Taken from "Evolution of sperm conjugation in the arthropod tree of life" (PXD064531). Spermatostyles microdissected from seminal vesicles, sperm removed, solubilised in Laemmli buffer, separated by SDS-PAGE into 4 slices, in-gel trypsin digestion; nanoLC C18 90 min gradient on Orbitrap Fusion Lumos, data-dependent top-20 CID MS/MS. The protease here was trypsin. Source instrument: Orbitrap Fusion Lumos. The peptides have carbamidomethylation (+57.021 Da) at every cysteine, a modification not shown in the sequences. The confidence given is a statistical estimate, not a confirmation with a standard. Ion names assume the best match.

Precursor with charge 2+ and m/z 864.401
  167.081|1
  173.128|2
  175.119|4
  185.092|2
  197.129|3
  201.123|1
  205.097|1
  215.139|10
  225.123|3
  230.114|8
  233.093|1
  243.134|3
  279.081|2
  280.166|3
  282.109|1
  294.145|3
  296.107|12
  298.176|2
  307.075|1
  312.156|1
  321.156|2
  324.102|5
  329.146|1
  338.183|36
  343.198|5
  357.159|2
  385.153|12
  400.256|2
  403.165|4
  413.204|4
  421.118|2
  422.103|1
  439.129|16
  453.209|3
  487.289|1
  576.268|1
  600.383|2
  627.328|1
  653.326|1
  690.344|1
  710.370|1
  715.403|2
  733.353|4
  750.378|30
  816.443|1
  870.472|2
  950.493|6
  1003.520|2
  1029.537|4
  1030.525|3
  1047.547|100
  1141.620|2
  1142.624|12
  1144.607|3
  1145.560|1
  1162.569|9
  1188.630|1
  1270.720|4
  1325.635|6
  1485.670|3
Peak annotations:
internal PS-H2O: 167.081
internal SL-CO: 173.128
y1: 175.119
internal PS: 185.092
internal SL: 201.123
a2: 215.139
b2-H2O: 225.123
b2: 243.134
internal PSL-H2O: 280.166
internal CY-CO: 296.107
internal PSL: 298.176
y2-NH3: 321.156
internal CY: 324.102
y2: 338.183
b3-H2O: 385.153
b3: 403.165
internal DPSL: 413.204
internal CYD: 439.129
y3: 453.209
internal PTVDY: 576.268
y5: 653.326
y6-NH3: 733.353
y6: 750.378
y8: 950.493
y9-H2O: 1029.537
y9-NH3: 1030.525
y9: 1047.547
y10: 1162.569
y11: 1325.635
y12: 1485.670
Possible identities: {"EICYDPSLPTVDYR": "99%"}
Modified residues: only the fixed ones; Elemental formula: C76H114N18O26S; Calculated mass: 1726.7872 Da; Explained intensity: 80%; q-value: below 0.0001; From protein: Uncharacterized protein (g.35927, A0A1B6EI96); Order not fixed by the main ion series: E1-I2, S7-L8, T10-V11
Likely co-fragmented peptide: IVNDVCVITLDSPGVK, charge 2, m/z 864.96; its peaks: y4 400.256, y5 487.289, y7 715.403, y8 816.443, y11 1188.630